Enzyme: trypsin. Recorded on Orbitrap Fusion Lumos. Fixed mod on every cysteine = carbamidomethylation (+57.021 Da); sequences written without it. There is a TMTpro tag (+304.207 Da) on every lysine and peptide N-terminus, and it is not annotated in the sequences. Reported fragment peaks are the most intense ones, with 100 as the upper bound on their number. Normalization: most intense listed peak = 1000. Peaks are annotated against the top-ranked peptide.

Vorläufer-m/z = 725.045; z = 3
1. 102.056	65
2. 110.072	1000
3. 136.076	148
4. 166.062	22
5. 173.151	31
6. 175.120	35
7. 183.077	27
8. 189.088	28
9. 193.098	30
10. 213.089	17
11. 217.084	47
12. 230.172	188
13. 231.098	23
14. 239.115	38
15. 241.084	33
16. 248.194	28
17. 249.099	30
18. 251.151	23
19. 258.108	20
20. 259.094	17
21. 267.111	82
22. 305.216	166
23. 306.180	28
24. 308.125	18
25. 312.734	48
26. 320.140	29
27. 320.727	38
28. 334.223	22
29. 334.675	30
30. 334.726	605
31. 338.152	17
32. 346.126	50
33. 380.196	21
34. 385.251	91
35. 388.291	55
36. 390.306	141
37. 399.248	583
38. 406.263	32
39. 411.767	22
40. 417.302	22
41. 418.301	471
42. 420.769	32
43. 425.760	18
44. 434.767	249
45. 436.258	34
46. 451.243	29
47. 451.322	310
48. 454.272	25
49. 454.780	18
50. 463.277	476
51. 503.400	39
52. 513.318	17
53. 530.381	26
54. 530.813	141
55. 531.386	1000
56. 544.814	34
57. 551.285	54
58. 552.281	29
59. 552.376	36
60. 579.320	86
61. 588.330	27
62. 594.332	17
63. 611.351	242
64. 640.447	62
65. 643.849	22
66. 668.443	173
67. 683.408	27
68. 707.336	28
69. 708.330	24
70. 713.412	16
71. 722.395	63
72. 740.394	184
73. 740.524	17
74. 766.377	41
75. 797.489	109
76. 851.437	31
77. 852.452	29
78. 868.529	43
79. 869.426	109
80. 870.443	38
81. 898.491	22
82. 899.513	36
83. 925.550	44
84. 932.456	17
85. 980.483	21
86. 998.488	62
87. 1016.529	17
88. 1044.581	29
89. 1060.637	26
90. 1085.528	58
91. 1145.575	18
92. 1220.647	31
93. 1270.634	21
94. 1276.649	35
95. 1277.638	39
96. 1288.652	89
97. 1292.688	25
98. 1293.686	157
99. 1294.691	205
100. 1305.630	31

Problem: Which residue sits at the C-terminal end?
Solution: K, that is, lysine.

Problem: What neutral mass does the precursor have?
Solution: Subtract 1.00728 from the m/z and multiply the result by 3: 2172.113 Da.

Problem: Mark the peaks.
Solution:
451.322  y1+
611.351  y2+
306.180  y2++
740.394  y3+
869.426  y4+
998.488  y5+
1085.528  y6+
418.301  b1+
531.386  b2+
668.443  b3+
334.726  b3++
797.489  b4+
399.248  b4++
868.529  b5+
434.767  b5++
925.550  b6+
463.277  b6++
544.814  b7++
588.330  b8++
594.332  y2-NH3+
722.395  y3-H2O+
851.437  y4-H2O+
980.483  y5-H2O+
425.760  b5-H2O++
454.272  b6-H2O++
579.320  b8-H2O++
643.849  b9-H2O++
390.306  a1+
503.400  a2+
640.447  a3+
189.088  internal SE-CO
217.084  internal SE
231.098  internal EE-CO
239.115  internal HE-CO
241.084  internal EE-H2O
249.099  internal HE-H2O
251.151  internal IH
258.108  internal EAG
259.094  internal EE
267.111  internal HE
308.125  internal GYS
346.126  internal SEE
380.196  internal IHE
102.056  imm. E
110.072  imm. H
136.076  imm. Y
305.216  intact tag

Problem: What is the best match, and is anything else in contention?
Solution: IIHEAGYSEEECK (99%)